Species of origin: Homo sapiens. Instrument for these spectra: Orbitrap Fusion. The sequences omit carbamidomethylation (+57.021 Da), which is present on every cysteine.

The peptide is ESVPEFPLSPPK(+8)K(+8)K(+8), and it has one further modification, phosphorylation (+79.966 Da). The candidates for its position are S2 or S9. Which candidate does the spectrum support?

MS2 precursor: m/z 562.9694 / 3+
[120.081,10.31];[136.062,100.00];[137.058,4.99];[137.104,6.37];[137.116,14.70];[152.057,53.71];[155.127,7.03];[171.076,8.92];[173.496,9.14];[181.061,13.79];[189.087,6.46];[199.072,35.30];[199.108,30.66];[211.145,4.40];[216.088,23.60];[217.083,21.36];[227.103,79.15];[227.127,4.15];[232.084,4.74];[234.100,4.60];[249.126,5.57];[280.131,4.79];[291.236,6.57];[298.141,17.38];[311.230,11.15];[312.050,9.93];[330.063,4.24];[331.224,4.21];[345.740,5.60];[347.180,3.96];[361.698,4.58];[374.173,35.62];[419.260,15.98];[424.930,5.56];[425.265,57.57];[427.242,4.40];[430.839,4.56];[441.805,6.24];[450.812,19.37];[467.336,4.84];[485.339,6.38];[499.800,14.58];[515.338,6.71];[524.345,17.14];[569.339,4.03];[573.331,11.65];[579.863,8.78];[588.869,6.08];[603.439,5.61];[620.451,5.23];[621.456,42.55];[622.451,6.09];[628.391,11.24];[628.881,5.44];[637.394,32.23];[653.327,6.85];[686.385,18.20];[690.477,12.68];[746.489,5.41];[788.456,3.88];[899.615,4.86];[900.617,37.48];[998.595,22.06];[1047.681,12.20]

b2 at 217.083, y11++ at 686.385 and y8 at 998.595 will fit S9 but will not fit S2. The site is S9, that is, ESVPEFPLS(ph)PPK(+8)K(+8)K(+8).

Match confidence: high
Marked peaks:
  155.127 y1
  291.236 y2
  621.456 y5
  311.230 y5++
  788.456 y6
  998.595 y8
  499.800 y8++
  573.331 y9++
  686.385 y11++
  217.083 b2
  137.116 y1-H2O
  690.477 y6-H3PO4
  345.740 y6-H3PO4++
  900.617 y8-H3PO4
  450.812 y8-H3PO4++
  1047.681 y9-H3PO4
  524.345 y9-H3PO4++
  588.869 y10-H3PO4++
  637.394 y11-H3PO4++
  199.072 b2-H2O
  298.141 b3-H2O
  189.087 a2
  331.224 internal-PPK(+8)
  374.173 internal-PEF
  467.336 internal-PPK(+8)K(+8)
  120.081 Imm-F
  622.451 y5 isotope